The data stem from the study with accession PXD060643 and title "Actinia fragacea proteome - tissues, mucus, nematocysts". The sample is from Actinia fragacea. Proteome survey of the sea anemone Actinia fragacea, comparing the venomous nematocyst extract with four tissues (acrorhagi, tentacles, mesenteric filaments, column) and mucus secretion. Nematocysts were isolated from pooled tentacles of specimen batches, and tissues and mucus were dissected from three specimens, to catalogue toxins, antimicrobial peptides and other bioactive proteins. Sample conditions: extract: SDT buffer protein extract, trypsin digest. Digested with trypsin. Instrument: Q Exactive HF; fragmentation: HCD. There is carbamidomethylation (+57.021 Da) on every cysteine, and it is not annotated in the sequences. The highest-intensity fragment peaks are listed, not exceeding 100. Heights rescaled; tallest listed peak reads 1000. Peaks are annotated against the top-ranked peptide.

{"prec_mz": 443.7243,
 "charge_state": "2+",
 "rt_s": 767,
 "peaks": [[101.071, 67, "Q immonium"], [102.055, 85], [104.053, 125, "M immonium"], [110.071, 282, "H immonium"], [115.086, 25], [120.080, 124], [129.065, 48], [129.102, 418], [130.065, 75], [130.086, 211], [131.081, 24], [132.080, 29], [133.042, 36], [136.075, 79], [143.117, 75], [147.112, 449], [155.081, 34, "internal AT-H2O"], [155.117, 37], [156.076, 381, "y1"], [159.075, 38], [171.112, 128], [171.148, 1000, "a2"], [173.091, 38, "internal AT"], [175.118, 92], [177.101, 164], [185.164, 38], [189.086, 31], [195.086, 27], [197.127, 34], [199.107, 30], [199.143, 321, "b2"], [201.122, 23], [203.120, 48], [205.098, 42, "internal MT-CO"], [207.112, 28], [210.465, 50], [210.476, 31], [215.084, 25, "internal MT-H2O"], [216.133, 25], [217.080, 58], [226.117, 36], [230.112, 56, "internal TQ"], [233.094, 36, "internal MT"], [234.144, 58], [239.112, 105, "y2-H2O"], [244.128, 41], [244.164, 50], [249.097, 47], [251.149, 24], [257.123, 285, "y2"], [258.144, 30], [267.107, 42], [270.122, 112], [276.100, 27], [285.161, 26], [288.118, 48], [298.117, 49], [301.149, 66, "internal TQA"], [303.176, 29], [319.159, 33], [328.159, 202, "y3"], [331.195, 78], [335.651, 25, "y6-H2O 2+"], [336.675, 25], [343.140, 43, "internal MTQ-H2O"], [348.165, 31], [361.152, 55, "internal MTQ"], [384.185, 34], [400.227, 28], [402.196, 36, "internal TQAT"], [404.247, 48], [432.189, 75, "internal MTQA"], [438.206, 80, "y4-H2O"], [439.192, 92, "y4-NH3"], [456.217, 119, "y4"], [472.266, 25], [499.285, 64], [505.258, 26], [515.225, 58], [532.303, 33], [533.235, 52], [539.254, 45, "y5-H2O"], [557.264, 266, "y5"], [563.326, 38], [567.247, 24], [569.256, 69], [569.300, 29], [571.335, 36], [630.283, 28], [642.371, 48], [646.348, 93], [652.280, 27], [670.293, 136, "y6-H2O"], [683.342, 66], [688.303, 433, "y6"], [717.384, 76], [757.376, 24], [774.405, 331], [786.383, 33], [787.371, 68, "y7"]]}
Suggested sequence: VVMTQATH [99%]
Mods: none
Formula: C37H63N11O12S
Monoisotopic mass: 885.4378 Da
Error: -4.3 ppm
Explained intensity: 49%
Bonds covered: 7 of 7
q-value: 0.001
Peptide ends: one end was not made by the enzyme
Residues the ladder does not order: none